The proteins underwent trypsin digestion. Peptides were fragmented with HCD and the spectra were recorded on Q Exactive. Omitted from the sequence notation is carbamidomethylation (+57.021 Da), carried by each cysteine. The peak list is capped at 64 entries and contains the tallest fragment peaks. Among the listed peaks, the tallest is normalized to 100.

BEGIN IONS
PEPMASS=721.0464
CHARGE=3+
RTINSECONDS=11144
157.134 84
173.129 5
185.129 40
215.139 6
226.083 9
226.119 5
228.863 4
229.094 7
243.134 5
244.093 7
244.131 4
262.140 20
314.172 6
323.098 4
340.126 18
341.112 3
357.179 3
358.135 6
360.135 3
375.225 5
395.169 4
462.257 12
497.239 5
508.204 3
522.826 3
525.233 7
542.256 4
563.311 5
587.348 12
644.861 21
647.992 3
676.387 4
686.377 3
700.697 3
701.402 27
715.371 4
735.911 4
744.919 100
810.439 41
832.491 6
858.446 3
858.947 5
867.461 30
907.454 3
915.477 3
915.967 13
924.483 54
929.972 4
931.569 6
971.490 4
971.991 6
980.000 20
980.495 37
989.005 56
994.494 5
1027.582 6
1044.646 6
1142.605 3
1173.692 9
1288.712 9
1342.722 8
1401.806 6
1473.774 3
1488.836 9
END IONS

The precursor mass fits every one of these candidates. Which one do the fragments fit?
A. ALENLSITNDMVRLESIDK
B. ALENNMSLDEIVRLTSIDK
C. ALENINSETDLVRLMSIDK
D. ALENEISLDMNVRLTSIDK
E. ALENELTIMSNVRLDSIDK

Candidate B, ALENNMSLDEIVRLTSIDK.

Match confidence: 99%
Ion assignments: y13++ at 744.919, a2 at 157.134, y17++ at 989.005, y16++ at 924.483, y14++ at 810.439, b2 at 185.129, y17-NH3++ at 980.495, y15++ at 867.461, y12++ at 701.402, y11++ at 644.861, y17-H2O++ at 980.000, y2 at 262.140, int. ENN-H2O at 340.126, y16-NH3++ at 915.967, y10++ at 587.348, y4 at 462.257, y13 at 1488.836, y10 at 1173.692, y11 at 1288.712, int. EN-H2O at 226.083, int. EN at 244.093, int. NN at 229.094, b5-NH3 at 525.233, y7 at 832.491, int. LT at 215.139, int. ENN at 358.135, b3 at 314.172, y12 at 1401.806, y9 at 1044.646, y15-NH3++ at 858.947, y3 at 375.225, int. LE at 243.134, y6 at 676.387, y2-H2O at 244.131, precursor-NH3+++ at 715.371, b5 at 542.256, y13-H2O++ at 735.911, int. LEN at 357.179, int. NNM at 360.135, y9++ at 522.826, y16-H2O++ at 915.477